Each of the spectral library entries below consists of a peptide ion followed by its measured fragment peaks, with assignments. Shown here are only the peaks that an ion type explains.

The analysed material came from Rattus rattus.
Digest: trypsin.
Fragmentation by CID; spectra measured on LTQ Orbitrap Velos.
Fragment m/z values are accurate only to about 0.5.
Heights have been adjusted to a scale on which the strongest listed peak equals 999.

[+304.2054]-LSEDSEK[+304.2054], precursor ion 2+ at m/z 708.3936
390.35 133 a1
418.34 550 b1
419.32 94 b1 iso1
451.36 443 y1
487.36 86 b2-18
505.29 122 b2
580.42 74 y2
616.37 181 b3-18
634.47 231 b3
635.54 98 b3 iso1
667.45 978 y3
668.45 203 y3 iso1
749.48 999 b4
750.50 258 b4 iso1
782.50 235 y4
836.52 92 b5
893.50 80 y5-18
911.53 134 y5
947.59 126 b6-18
965.57 281 b6
966.56 159 b6 iso1
998.54 797 y6
999.51 260 y6 iso1
Est. probability: 0.99

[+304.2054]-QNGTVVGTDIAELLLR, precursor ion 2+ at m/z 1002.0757
433.28 350 b1
514.36 200 y4
547.25 210 b2
604.42 100 b3
687.45 168 b4-18
705.50 181 b4
714.51 113 y6
776.51 107 a5
786.51 134 b5-18
804.55 503 b5
805.52 161 b5 iso1
827.62 879 y7
828.63 364 y7 iso1
903.61 557 b6
904.60 194 b6 iso1
942.62 150 y8
943.65 98 y8 iso1
960.68 92 b7
1043.68 146 y9
1061.70 81 b8
1100.67 999 y10
1101.66 566 y10 iso1
1159.61 147 b9-17
1160.58 76 b9-17 iso1
1176.68 470 b9
1177.61 234 b9 iso1
1199.70 723 y11
1200.70 427 y11 iso1
1298.76 260 y12
1299.69 176 y12 iso1
1399.83 124 y13
1456.83 312 y14
1457.79 234 y14 iso1
1489.80 154 b12
1490.76 85 b12 iso1
1570.83 468 y15
1571.84 313 y15 iso1
Est. probability: 0.99

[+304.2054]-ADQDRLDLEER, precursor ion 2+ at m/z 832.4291
304.30 501 y2
376.42 141 b1
491.35 708 b2
492.36 84 b2 iso1
546.31 999 y4
547.31 222 y4 iso1
559.93 154 b7^2
578.55 165 y9-18^2
587.48 259 y9^2
619.35 78 b3
644.50 67 y5-17
661.27 128 y5
716.22 69 b4-18
734.19 755 b4
735.22 163 b4 iso1
774.25 232 y6
775.30 80 y6 iso1
930.30 312 y7
931.27 150 y7 iso1
1155.42 72 y9-18
1342.80 141 b9-18
1360.84 470 b9
1361.79 244 b9 iso1
1471.77 72 b10-18
1489.80 249 b10
1490.77 153 b10 iso1
Est. probability: 0.99

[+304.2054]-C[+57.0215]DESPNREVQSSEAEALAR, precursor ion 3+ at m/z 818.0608
430.30 225 y4
465.30 95 b1
580.31 573 b2
581.30 125 b2 iso1
630.35 255 y6
631.39 64 y6 iso1
696.31 56 b9^2
709.42 239 b3
710.37 58 b3 iso1
759.33 73 y7
760.57 183 b10^2
778.48 93 b4-18
828.92 61 y15^2
846.52 125 y8
872.75 645 y16^2
912.20 186 b13^2
933.54 222 y9
934.56 83 y9 iso1
937.25 999 y17^2
947.67 97 b14^2
994.84 232 y18^2
1012.26 293 b15^2
1044.62 78 y10-17
1047.76 174 b16^2
1061.58 131 y10
1062.63 54 y10 iso1
1104.13 83 b17^2
1160.61 94 y11
1161.59 57 y11 iso1
Est. probability: 0.99

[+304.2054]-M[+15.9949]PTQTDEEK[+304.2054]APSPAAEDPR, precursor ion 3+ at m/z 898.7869
272.22 221 y2
452.31 81 b1
453.36 26 b1 iso1
843.30 23 b9^2
939.52 51 y9
940.43 27 y9 iso1
994.53 57 b6
995.61 21 b6 iso1
1010.61 22 y10
1122.30 81 y18^2
1212.35 999 b17^2
1252.57 17 b8
1756.02 16 b10
1756.97 14 b10 iso1
Est. probability: 0.99